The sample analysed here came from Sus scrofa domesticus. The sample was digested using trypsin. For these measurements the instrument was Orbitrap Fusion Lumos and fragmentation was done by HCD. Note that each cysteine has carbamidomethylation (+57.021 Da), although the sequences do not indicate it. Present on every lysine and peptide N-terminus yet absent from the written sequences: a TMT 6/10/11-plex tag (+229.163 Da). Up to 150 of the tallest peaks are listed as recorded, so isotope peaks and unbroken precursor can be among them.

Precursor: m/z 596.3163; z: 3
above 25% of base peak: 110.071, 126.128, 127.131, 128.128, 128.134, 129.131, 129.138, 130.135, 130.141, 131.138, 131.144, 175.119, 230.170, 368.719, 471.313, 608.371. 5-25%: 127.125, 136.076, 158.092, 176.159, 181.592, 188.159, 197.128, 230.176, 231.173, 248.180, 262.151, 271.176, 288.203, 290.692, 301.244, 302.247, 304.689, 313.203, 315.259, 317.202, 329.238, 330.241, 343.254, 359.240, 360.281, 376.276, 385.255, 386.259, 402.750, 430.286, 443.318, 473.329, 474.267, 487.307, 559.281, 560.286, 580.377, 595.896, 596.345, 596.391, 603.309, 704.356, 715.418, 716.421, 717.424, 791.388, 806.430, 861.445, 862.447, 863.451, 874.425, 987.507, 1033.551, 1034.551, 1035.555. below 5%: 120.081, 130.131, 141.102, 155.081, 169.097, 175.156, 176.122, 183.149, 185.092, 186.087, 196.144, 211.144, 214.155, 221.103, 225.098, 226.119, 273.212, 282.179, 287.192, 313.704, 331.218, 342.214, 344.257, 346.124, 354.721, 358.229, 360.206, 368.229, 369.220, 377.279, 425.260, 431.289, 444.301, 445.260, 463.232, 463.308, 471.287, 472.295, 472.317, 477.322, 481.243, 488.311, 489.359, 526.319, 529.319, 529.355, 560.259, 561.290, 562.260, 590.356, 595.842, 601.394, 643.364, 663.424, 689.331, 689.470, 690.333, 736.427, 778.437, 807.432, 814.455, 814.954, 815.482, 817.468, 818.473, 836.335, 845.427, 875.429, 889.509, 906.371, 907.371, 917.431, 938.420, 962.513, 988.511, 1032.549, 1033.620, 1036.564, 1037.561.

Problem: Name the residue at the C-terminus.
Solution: Arginine [R].

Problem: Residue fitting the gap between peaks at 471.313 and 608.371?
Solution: The gap amounts to 137.058; the matching residue is histidine (H) at residue mass 137.059.

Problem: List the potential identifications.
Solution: LQHQLM[Oxidation]STEDALR
Probability: 0.99

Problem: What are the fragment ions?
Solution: 230.170 cleaved tag, 471.313 b2, 130.141 tag reporter, 175.119 y1, 131.138 tag reporter, 128.134 tag reporter, 131.144 tag reporter, 129.138 tag reporter, 129.131 tag reporter, 130.135 tag reporter, 127.131 tag reporter, 110.071 H immonium, 608.371 b3, 128.128 tag reporter, 368.719 b4^2+, 126.128 tag reporter, 359.240 y3, 343.254 b1, 874.425 y8-64, 127.125 tag reporter, 791.388 y7, 231.173 cleaved tag M+1, 987.507 y9-64, 580.377 a3, 304.689 b3^2+, 158.092 y1-17, 474.267 y4, 603.309 y5, 315.259 a1, 443.318 a2, 704.356 y6, 288.203 y2, 271.176 y2-17, 425.260 b5^2+, 176.122 y1 M+1, 369.220 b4^2+ M+1, 875.429 y8-64 M+1, 360.206 b4-17^2+, 472.317 b2 M+1, 346.124 int(TED), 988.511 y9-64 M+1, 342.214 y3-17, 344.257 b1 M+1, 938.420 y8, 130.131 tag reporter, 736.427 b4, 590.356 b3-18

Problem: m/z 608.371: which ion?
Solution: m/z 608.371 is due to b3, that is, the first 3 residues (LQH), charge 1+.